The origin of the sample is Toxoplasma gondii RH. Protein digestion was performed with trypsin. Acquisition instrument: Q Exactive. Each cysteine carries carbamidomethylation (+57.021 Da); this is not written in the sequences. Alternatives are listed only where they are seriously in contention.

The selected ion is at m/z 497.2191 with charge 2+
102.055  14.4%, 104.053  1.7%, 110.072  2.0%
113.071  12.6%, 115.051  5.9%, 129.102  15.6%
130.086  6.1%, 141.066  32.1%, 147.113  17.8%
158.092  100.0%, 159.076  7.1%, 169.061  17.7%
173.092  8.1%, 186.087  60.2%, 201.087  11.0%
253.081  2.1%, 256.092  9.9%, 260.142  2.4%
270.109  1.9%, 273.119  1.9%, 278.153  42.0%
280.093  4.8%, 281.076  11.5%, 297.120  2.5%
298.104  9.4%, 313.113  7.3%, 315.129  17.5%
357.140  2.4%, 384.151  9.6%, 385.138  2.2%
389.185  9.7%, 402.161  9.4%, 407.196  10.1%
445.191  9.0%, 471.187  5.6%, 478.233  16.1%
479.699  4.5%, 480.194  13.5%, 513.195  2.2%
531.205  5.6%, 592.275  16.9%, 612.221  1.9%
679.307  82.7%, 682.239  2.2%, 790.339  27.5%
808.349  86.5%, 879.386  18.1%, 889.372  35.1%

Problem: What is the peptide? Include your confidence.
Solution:
1. NAESNAEMK, 99%

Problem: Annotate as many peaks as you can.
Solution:
102.055,Imm-E
104.053,Imm-M
129.102,y1-H2O
130.086,y1-NH3
147.113,y1
158.092,a2
169.061,b2-NH3
173.092,internal AE-CO
186.087,b2
201.087,internal AE
260.142,y2-H2O
273.119,internal SNA
278.153,y2
297.120,b3-H2O
298.104,b3-NH3
315.129,b3
384.151,b4-H2O
385.138,b4-NH3
389.185,y3-H2O
402.161,b4
407.196,y3
478.233,y4
592.275,y5
679.307,y6
790.339,y7-H2O
808.349,y7
879.386,y8

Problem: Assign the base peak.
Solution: The peak at m/z 158.092 belongs to a2, i.e. the first 2 residues (NA), charge 1+, minus CO.

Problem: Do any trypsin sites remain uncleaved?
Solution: No, none.

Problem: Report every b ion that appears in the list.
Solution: b2, b3 and b4.

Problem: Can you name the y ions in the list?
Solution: y1, y2, y3, y4, y5, y6, y7 and y8.